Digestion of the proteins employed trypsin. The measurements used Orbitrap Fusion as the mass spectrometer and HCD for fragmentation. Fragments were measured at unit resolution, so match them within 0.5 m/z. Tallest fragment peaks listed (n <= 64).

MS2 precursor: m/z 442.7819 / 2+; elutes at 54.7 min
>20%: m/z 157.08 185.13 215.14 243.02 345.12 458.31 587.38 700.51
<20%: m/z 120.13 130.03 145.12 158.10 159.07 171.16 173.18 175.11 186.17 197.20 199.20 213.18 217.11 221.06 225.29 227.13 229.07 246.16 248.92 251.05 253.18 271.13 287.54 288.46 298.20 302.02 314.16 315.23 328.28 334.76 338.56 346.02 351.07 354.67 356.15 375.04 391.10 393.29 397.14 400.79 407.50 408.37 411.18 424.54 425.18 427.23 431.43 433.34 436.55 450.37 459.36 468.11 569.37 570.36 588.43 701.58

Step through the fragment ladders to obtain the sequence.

Precursor m/z = 442.7819, charge = 2+, neutral mass = 883.549 Da.

y series | from C-terminus | start H2O + H+ (19.018):
y1 175.11: +156.09 = R
y2 246.16: +71.05 = A
y3 345.12: +98.96 = V
y4 458.31: +113.19 = L/I
y5 587.38: +129.07 = E
y6 700.51: +113.13 = L/I
From the end of the y ladder to the whole peptide (MH+): 184.05 = a gap that could be A + L/I, or P + S

b-ion series, N-terminus onward, starting at 1.007 (a proton):
b2 185.13: +184.12 = a gap that could be A + L/I, or P + S
b3 298.20: +113.07 = L/I
b4 427.23: +129.03 = E

Sequence with mass gaps: [184.12 Da]LELVAR. Mass does not tell L from I, so L stands for either.

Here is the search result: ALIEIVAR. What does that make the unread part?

The gap of 184.12 is AL, calculated 184.121.
The peptide's calculated mass is 883.549 Da.

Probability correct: 99%
Annotated peaks:
y5 587.38
a2 or y1-H2O 157.08
y4 458.31
y6 700.51
b2 185.13
y3 345.12
y6 isotope 701.58
y1 175.11
y5 isotope 588.43
y5-H2O 569.37
y2 246.16
b4 427.23
y4 isotope 459.36
b3 298.20